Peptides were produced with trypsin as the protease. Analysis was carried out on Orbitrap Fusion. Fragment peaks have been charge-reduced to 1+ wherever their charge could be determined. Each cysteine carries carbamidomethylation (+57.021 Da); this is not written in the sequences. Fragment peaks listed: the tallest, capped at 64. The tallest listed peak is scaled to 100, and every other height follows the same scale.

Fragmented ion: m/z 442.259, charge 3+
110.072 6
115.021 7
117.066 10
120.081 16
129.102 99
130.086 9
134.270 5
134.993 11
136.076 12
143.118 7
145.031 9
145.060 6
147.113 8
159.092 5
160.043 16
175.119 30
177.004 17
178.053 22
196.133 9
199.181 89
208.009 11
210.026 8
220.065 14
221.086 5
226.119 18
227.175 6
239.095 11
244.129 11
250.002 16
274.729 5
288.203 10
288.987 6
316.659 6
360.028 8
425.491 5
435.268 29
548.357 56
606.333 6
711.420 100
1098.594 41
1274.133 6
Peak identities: 175.119 -> y1 | 288.203 -> y2 | 435.268 -> y3 | 548.357 -> y4 | 711.420 -> y5 | 1098.594 -> y9 | 227.175 -> b2 | 199.181 -> a2 | 117.066 -> internal SG-CO | 145.060 -> internal SG | 244.129 -> internal DK | 120.081 -> imm(F) | 136.076 -> imm(Y)
Potential peptides:
* LISGDKYIFIR (secure, 99%)
Modifications: none | Chemical formula: C63H101N15O16 | Theoretical neutral mass: 1323.7551 Da | Explained intensity: 54% | Bonds covered: 6 of 10 | Order not fixed by the main ion series: S3-K6